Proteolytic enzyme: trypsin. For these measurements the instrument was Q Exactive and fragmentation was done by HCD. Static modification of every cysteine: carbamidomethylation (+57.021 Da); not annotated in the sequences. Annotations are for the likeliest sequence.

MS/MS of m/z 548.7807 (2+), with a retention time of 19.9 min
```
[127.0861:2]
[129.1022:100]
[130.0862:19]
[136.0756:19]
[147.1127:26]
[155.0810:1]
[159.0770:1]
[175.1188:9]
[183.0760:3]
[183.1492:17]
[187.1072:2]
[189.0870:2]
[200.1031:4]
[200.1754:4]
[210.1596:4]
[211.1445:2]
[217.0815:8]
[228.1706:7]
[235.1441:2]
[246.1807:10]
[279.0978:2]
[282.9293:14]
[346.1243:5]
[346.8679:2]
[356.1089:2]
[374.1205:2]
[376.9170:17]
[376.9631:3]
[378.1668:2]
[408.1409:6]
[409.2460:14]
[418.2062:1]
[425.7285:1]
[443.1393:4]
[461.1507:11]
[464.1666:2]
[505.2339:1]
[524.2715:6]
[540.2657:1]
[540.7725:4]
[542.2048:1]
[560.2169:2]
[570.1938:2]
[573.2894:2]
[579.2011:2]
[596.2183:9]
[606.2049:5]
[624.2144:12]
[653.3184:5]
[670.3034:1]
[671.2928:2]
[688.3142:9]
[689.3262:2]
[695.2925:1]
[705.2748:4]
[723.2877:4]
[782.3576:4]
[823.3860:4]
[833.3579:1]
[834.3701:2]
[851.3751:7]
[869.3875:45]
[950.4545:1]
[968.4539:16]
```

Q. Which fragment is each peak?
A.
147.11 y1
246.18 y2
409.25 y3
524.27 y4
653.32 y5
782.36 y6
869.39 y7
968.45 y8
228.17 b2
573.29 b5
688.31 b6
851.38 b7
950.45 b8
129.10 y1-H2O
130.09 y1-NH3
210.16 b2-H2O
211.14 b2-NH3
670.30 b6-H2O
671.29 b6-NH3
833.36 b7-H2O
200.18 a2
823.39 a7
540.27 prec-NH3++
187.11 int. VS
189.09 int. SE-CO
217.08 int. SE
279.10 int. DY
346.12 int. SEE
356.11 int. EED-H2O
374.12 int. EED
378.17 int. DYV
408.14 int. EDY
461.15 int. SEED
136.08 immonium Y

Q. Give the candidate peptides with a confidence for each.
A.
1) KVSEEDYVK, probability 99%